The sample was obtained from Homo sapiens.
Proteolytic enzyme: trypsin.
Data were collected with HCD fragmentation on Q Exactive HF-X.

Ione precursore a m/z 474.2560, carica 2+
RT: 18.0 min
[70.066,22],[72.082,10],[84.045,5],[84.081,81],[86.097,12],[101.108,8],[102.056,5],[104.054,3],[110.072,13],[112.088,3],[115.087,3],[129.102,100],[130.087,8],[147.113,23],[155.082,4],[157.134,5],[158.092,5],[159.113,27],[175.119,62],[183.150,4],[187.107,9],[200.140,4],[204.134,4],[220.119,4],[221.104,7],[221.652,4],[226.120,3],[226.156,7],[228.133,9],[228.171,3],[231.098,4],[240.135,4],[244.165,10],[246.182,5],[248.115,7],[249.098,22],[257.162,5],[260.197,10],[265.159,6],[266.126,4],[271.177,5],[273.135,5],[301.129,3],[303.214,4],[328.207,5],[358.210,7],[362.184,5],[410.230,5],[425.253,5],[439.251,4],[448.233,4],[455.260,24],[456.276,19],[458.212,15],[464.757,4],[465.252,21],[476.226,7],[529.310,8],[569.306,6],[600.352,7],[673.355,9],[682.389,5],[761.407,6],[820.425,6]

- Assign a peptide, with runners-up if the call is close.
  QHLNPPGGK [0.99]

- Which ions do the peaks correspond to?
  y1-H2O	129.102
imm K-NH3	84.081
y5	455.260
y1	147.113
b2-NH3	249.098
imm P	70.066
parent-H2O^2	465.252
imm H	110.072
imm L/I	86.097
y2-NH3	187.107
y5^2	228.133
y1-NH3	130.087
imm K	101.108
y4	358.210
b4-NH3	476.226
b2-H2O	248.115
y6	569.306
y7	682.389
y8^2	410.230
b3-NH3	362.184
imm Q-NH3	84.045
b2	266.126
y2	204.134